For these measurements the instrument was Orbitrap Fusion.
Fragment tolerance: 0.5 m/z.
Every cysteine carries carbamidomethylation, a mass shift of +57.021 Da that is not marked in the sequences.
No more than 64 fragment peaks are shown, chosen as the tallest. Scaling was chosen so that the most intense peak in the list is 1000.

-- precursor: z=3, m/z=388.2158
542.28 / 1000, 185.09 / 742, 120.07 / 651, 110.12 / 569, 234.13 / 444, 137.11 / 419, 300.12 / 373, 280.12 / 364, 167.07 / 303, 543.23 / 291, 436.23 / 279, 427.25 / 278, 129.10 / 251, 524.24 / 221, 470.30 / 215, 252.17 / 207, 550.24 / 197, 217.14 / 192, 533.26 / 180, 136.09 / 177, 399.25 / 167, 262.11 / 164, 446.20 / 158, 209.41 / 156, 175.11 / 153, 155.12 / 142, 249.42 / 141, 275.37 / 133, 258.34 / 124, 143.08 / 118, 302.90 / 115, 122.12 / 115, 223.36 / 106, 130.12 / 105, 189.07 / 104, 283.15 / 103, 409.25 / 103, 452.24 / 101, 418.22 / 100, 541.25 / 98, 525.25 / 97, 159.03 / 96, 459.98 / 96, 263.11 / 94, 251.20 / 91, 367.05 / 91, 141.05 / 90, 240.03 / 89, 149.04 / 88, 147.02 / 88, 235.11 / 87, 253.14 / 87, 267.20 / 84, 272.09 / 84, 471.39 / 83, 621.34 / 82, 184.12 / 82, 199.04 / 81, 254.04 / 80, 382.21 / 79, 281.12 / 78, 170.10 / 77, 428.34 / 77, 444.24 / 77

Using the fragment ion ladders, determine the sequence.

Precursor m/z = 388.2158, charge = 3+, neutral mass = 1161.626 Da.

y-ion ladder, read starting at the C-terminus, from H2O plus a proton (19.018):
y? 185.09: +166.07 = a gap that this step does not resolve
y? 300.12: +115.03 = D
y? 436.23: +136.11 = a gap that this step does not resolve
y? 550.24: +114.01 = N
y? 621.34: +71.10 = A
The gap from the last y ion to the whole peptide (MH+) is 541.29, which corresponds to a gap that this step does not resolve

b series read N-terminus first; origin at a proton (1.007):
b? 280.12: +279.11 = a gap that this step does not resolve
b? 427.25: +147.13 = F
b? 542.28: +115.03 = D

What the steps support is <279.11>FDAN<136.11>D<166.07>; they leave the rest open.

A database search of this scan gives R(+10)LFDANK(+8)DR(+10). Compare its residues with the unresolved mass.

279.11 Da is R(+10)L, whose residues add up to 279.193.
136.11 Da is K(+8), whose residues add up to 136.109.
166.07 Da is R(+10), whose residues add up to 166.109.
Total: 1161.625 Da calculated, 1161.626 Da from the precursor.

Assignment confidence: 99%
Peak annotations:
120.07 → Imm-F
167.07 → y1-H2O
185.09 → y1
252.17 → a2
262.11 → b2-H2O
280.12 → b2
283.15 → y2-NH3
300.12 → y2
382.21 → p-H2O^3
399.25 → a3
409.25 → b3-H2O
418.22 → y3-H2O
427.25 → b3
428.34 → b3+i
436.23 → y3
542.28 → b4
543.23 → b4+i
550.24 → y4
621.34 → y5